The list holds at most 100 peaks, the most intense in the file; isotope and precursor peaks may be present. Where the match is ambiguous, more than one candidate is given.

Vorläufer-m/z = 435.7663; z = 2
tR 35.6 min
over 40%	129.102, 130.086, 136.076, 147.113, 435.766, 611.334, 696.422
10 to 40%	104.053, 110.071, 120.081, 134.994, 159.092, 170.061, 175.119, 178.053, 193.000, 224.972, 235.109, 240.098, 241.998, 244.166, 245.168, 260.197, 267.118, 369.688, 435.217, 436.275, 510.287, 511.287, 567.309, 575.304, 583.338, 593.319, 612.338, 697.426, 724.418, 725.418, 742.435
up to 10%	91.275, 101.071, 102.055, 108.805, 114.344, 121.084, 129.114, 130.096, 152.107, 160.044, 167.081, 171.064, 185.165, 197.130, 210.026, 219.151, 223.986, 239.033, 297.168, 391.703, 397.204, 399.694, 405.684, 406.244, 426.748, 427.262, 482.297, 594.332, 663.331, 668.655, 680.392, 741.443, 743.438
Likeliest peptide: KHMLTIK 95%
Calculated monoisotopic mass: 869.5157 Da
Precursor error: +2.7 ppm
Matched intensity: 56%
Protein's organism: Homo sapiens
Neutral mass: 869.518 Da
Specificity: one end was not made by the enzyme
Residues whose order the peaks leave open: H2-M3
Identified fragments: y1 at 147.113, y2 at 260.197, y6 at 742.435, b3 at 397.204, b4 at 510.287, b5 at 611.334, b6 at 724.418, y1-H2O at 129.102, y1-NH3 at 130.086, b5-H2O at 593.319, b5-H2O 2+ at 297.168, a5 at 583.338, a6 at 696.422, precursor 2+ at 435.766, M immonium at 104.053, H immonium at 110.071, b4 isotope at 511.287, b5 isotope at 612.338, a6 isotope at 697.426, b6 isotope at 725.418, y6 isotope at 743.438

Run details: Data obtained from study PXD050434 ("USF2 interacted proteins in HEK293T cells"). Sampled organism(s): Homo sapiens. Conditions of this sample: strain: HEK293T; material: cells; genotype: overexpression of GFP-USF2; treatment: GFP-Trap pull-down (bait GFP-USF2); extract: GFP-Trap eluate. Peptides were generated by digestion with trypsin. The instrument was Orbitrap Exploris 240, and the fragmentation method was HCD.